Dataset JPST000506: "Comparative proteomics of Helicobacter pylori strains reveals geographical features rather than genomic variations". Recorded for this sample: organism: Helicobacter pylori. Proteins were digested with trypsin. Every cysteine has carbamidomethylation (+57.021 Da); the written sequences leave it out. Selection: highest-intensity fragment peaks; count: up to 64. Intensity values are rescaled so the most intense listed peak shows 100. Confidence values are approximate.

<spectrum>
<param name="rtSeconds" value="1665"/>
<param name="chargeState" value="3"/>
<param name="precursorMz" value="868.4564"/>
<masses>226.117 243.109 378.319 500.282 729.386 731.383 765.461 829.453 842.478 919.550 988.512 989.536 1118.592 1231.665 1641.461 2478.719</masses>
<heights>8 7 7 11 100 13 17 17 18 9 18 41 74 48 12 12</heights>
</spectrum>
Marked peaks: y(7) (729.39); y(8) +I (842.48); y(9) +F (989.54); y(10) +E (1118.59); y(11) +I (1231.67); b(7) (829.45); b(7)-CH4SO (765.46)
Top candidate: RM[Oxidation]ALDLLGDENKIEFIPVEASAR, 0.90
Precursor error: +1.9 ppm
Matched intensity: 76%
Order not fixed by the main ion series: R1-L7, G8-K12, P17-R23